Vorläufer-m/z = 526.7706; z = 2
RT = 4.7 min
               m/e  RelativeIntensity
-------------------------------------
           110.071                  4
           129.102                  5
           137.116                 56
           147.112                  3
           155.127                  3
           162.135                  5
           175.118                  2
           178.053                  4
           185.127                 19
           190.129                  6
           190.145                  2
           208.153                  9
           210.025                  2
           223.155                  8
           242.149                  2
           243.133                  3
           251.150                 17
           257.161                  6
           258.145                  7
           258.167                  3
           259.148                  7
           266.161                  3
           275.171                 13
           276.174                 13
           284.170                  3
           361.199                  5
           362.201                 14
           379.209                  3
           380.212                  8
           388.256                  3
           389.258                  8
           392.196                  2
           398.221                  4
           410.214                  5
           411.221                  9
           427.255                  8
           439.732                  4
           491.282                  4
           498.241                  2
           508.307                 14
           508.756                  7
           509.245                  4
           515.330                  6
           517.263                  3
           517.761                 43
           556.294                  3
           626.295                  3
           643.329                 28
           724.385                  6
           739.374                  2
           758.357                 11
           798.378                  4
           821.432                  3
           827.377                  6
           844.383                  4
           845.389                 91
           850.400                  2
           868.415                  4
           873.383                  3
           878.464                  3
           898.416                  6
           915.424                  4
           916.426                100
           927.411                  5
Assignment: K(+8.01)ASDSELER(+10.01)
Confidence in the match: firm, 99%
PTMs: a heavy SILAC label on K1 and a heavy SILAC label on R9 | Elemental formula: C29[13C]12H71N7[15N]6O18 | Calculated monoisotopic mass: 1051.5265 Da | Error: +0.2 ppm | Cleavages seen: 8 of 8 | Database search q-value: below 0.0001 | From protein: Plectin (PLEC, Q15149) | Species: Homo sapiens | Precursor neutral mass: 1051.527 Da | Order not shown by the fragments: none
Interpreted peaks:
* 185.127 = y1
* 190.145 = b2-H2O
* 208.153 = b2
* 243.133 = int EL
* 410.214 = b4
* 427.255 = y3
* 517.761 = precursor-H2O++
* 556.294 = y4
* 643.329 = y5
* 739.374 = b7
* 758.357 = y6
* 827.377 = y7-H2O
* 845.389 = y7
* 850.400 = b8-H2O
* 868.415 = b8
* 898.416 = y8-H2O
* 916.426 = y8

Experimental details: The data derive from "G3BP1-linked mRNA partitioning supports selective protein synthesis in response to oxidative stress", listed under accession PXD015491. The sample material stems from Homo sapiens. Protease for the digest: trypsin. Run on Orbitrap Fusion Lumos, fragmented with HCD.